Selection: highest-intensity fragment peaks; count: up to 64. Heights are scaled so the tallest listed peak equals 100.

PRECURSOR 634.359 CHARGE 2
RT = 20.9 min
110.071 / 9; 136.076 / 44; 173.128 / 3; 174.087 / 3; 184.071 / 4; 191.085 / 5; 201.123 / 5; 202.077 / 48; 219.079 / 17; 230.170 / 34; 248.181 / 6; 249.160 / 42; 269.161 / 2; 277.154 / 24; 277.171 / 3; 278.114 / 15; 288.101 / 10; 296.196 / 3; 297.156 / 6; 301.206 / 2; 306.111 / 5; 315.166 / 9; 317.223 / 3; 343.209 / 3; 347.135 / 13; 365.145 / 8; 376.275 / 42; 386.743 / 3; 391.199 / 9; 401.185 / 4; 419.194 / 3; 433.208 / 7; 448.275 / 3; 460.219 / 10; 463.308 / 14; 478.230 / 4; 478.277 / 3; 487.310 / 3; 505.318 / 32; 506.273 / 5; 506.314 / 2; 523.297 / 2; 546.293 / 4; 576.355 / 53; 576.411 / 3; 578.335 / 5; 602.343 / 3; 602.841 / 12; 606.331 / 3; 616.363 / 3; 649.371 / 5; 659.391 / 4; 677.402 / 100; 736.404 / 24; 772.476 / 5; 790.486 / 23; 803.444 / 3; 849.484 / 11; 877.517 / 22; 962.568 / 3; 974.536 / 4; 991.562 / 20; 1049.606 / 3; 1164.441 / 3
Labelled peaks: 376.275: y1, 505.318: y2, 576.355: y3, 677.402: y4, 790.486: y5, 877.517: y6, 991.562: y7, 277.154: b2, 391.199: b3, 478.230: b4, 487.310: y2-H2O, 659.391: y4-H2O, 772.476: y5-H2O, 386.743: y5-H2O++, 974.536: y7-NH3, 460.219: b4-H2O, 249.160: a2, 173.128: SL-CO internal, 201.123: SL internal, 278.114: YN internal, 297.156: NSL-H2O internal, 315.166: NSL internal, 347.135: YNS-H2O internal, 365.145: YNS internal, 136.076: imm Y, 230.170: intact tag
Assignment: IYNSLTAEK(+229.16)
Match probability: 0.50
Other possibilities: LYNSLTAEK(+229.16) (confidence 0.50)

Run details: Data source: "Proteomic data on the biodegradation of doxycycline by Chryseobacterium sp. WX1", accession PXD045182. The sample was taken from Chryseobacterium sp. P567. Sample conditions: strain: WX1; material: cells; time: 24 h; medium: doxycycline degradation medium. Peptides were produced with trypsin as the protease. Spectra from Orbitrap Exploris 480, fragmentation method HCD.